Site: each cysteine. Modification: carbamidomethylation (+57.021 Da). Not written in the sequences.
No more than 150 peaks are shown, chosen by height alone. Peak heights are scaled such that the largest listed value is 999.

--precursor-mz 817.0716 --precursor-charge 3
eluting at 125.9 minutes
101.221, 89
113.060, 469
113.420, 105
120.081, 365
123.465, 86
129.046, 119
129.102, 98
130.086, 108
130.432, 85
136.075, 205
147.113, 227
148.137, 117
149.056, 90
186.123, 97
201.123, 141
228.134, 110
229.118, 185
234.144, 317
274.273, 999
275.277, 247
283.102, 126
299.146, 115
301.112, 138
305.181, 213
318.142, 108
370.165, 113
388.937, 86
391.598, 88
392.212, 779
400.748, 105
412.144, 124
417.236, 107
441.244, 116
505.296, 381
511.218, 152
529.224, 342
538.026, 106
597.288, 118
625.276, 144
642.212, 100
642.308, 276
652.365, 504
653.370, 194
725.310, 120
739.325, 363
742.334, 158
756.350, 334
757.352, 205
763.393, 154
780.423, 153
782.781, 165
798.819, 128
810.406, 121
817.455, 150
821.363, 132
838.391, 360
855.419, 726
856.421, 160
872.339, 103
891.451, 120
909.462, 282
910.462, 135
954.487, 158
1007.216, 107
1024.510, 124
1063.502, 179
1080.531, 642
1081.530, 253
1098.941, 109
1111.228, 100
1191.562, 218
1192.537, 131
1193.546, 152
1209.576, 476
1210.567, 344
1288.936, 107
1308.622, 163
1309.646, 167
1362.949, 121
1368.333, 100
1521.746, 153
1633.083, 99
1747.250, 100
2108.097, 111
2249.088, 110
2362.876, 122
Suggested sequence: NLILNSPTVSSNMSNSNNAVSASK - very likely
PTMs: none | Calculated monoisotopic mass: 2448.1915 Da | Precursor mass error: +0.6 ppm | Neutral mass: 2448.193 Da
Fragment assignments: 129.10 is y1-H2O; 130.09 is y1-NH3; 147.11 is y1; 228.13 is b2; 234.14 is y2; 305.18 is y3; 392.21 is y4

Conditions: The sample: organism: Arabidopsis thaliana; strain: Col-0; material: purified chloroplasts from rosette leaves; time: about 9 weeks after sowing; medium: potting mix, short day (10 h light); extract: PreOmics iST lysis, S-trap tryptic digest. Enzymatic digestion was performed using trypsin. Instrument and fragmentation method: Q Exactive HF, HCD.